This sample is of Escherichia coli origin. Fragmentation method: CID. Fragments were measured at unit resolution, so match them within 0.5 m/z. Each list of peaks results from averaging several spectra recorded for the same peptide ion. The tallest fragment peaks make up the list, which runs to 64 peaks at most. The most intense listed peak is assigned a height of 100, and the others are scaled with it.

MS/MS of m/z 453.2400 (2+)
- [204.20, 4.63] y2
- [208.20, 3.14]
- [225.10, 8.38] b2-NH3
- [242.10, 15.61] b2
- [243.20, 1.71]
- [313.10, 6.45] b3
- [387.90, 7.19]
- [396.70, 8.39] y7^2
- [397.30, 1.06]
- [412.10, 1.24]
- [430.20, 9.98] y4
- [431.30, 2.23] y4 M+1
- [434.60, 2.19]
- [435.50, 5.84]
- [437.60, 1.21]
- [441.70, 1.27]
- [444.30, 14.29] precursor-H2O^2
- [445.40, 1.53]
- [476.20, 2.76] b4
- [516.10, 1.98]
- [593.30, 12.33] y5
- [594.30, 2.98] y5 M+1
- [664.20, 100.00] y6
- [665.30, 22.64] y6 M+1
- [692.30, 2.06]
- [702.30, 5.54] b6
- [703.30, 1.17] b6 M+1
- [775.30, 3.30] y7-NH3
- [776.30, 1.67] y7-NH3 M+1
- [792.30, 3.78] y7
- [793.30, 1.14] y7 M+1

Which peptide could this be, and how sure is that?
IQAYPEGK - 0.99

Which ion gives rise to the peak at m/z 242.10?
The annotation at m/z 242.10 is b2, which stands for the first 2 residues (IQ), charge 1+.

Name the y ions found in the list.
y2, y4, y5, y6 and y7.

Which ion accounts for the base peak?
Identity of m/z 664.20: y6 - the last 6 residues (AYPEGK), charge 1+.

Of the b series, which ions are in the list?
b2, b3, b4 and b6.